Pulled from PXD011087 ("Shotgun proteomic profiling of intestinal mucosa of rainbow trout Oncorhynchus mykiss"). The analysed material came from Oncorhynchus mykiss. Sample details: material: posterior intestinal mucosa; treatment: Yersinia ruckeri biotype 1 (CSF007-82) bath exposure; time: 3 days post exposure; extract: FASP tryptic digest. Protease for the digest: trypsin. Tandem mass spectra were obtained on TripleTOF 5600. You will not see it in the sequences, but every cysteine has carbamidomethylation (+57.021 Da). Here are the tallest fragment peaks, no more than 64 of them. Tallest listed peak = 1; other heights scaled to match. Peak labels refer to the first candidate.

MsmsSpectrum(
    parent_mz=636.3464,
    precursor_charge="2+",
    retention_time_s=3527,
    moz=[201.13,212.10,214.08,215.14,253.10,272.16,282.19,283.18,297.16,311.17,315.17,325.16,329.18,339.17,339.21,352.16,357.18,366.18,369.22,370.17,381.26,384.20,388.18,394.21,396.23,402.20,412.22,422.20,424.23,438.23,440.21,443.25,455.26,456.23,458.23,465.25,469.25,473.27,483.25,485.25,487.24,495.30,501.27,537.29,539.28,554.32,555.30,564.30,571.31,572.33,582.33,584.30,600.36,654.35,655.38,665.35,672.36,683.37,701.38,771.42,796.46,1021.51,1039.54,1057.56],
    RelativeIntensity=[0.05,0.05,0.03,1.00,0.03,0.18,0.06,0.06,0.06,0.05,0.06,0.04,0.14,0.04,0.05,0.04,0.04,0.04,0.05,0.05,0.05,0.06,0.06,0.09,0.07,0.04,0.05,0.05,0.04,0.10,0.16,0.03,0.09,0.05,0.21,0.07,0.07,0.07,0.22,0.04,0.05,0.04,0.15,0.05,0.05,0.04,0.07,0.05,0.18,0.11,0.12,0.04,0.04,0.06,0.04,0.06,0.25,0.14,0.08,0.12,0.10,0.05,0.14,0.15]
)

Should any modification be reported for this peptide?
None.

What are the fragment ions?
y2 +PV at 215.14; y3 +G at 272.16; y4 +G at 329.18; y5 +E at 458.23; y6 +L at 571.31; y7 +T at 672.36; y8 +V at 771.42; b4 at 315.17; b5 +S at 402.20; b6 +V at 501.27; b8 +VT at 701.38; b12 at 1057.56; y4-H2O at 311.17; y5-H2O at 440.21; y7-H2O at 654.35; b4-H2O at 297.16; b5-H2O at 384.20; b6-H2O at 483.25; b7-H2O at 582.33; b8-H2O at 683.37; b9-H2O at 796.46; b12-H2O at 1039.54; a6 at 473.27; internal-GGP at 212.10; internal-LEGG at 357.18; internal-VTLE at 443.25

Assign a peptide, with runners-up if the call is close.
LGGSSVVTLEGGPV (99%)

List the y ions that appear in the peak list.
y2, y3, y4, y5, y6, y7 and y8.

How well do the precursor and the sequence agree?
Theoretical m/z 636.3457; mass error +1.1 ppm.

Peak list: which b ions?
b4, b5, b6, b8 and b12.

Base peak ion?
m/z 215.14 is y2: the last 2 residues (PV), charge 1+.